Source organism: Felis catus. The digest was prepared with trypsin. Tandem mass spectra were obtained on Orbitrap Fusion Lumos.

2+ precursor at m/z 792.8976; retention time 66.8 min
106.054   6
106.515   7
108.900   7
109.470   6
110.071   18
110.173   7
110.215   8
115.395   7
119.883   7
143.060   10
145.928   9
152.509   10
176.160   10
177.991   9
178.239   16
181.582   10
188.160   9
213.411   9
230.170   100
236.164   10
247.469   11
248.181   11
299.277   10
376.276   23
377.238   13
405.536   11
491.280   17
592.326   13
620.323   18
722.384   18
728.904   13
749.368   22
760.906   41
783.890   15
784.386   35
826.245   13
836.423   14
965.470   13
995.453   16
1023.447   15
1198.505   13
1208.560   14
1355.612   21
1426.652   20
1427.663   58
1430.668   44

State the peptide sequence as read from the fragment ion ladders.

The uncharged mass of the precursor at m/z 792.8976 (2+) is 1583.781 Da.

Here is the y series, read from the C-terminus and starting from water plus a proton (19.018):
y1 376.276: +357.258 = K(+229.16)
y3 722.384: +346.108 = tentatively C(+57.02) + W, order unknown
y4 836.423: +114.039 = N
y5 965.470: +129.047 = E
y7 1208.560: +243.090 = tentatively D + Q, or E + N, or G + W, order unknown
From the last y ion to the intact peptide (MH+): 376.23 = F with the terminal +229.16

The b series goes from the N-terminus, and its starting value is a proton (1.007):
b1 377.238: +376.231 = F with the terminal +229.16
b2 491.280: +114.042 = N
b3 620.323: +129.043 = E
b4 749.368: +129.045 = E
b6 1023.447: +274.079 = tentatively C(+57.02) + N, order unknown
MH+ less water exceeds the last b ion by 543.33, corresponding to tentatively K(+229.16) + W, order unknown

Given the precursor mass, the b ion at 1023.447 and the y ion at 722.384 break bonds that are 160.04 apart: C(+57.02)
Given the precursor mass, the b ion at 1023.447 and the y ion at 376.276 break bonds that are 186.07 apart: W

The peptide [TMT6plex]-FNEENC[Carbamidomethyl]WK[TMT6plex] is the match, with a theoretical mass of 1583.781 Da.

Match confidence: 99%
Peak labels: 230.170 cleaved tag; 376.276 y1; 377.238 b1; 491.280 b2; 592.326 a3; 620.323 b3; 722.384 y3; 749.368 b4; 783.890 p-18(2+); 784.386 p-17(2+); 836.423 y4; 965.470 y5; 1023.447 b6; 1208.560 y7